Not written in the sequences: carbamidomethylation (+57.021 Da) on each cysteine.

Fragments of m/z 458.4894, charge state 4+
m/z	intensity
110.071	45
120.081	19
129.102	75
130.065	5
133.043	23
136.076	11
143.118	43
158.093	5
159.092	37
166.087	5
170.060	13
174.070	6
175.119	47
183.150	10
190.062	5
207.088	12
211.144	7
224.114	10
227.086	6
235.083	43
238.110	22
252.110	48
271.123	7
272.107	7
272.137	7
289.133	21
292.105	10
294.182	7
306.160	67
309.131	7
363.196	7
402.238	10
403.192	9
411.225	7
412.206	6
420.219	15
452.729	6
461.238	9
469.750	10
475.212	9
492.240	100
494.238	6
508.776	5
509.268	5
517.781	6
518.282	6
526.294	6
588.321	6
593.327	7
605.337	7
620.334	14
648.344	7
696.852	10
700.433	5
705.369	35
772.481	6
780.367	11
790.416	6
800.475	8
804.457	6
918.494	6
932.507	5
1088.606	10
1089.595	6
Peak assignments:
175.12: y1 +R
306.16: y2 +M
492.24: y3 +W
620.33: y4 +K
780.37: y5 +C
648.34: y9++
705.37: y10++ +N
790.42: y12++ +GI
252.11: b2 +NH
309.13: b3 +G
420.22: b7++
469.75: b8++ +V
526.29: b9++ +I
509.27: b12+++ +CKW
158.09: y1-NH3
289.13: y2-NH3
475.21: y3-NH3
238.11: y3-NH3++
696.85: y10-NH3++
235.08: b2-NH3
292.11: b3-NH3
461.24: b8-NH3++
517.78: b9-NH3++
224.11: a2
110.07: H immonium
120.08: F immonium
133.04: C(cam) immonium
159.09: W immonium
518.28: b9-NH3++ isotope
Peptide: NHGINFRVICKWMR
Conf.: 0.99
Modifications: only the fixed ones
Theoretical neutral mass: 1829.9294 Da
Bonds covered: 11 of 13
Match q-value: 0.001
From protein: Ribulose bisphosphate carboxylase large chain (rbcL, Q9TK52)
Location: 309-322
Taxon: Phaeodactylum tricornutum

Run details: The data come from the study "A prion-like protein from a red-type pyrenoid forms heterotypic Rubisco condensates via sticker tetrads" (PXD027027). Organism of origin: Phaeodactylum tricornutum CCAP 1055/1. Experimental condition: strain: CCAP 1055/1; material: cells, soluble lysate fraction; extract: anti-Rubisco co-immunoprecipitation; treatment: DSP crosslinking. Protease: trypsin. How were the spectra acquired? On Q Exactive, using HCD.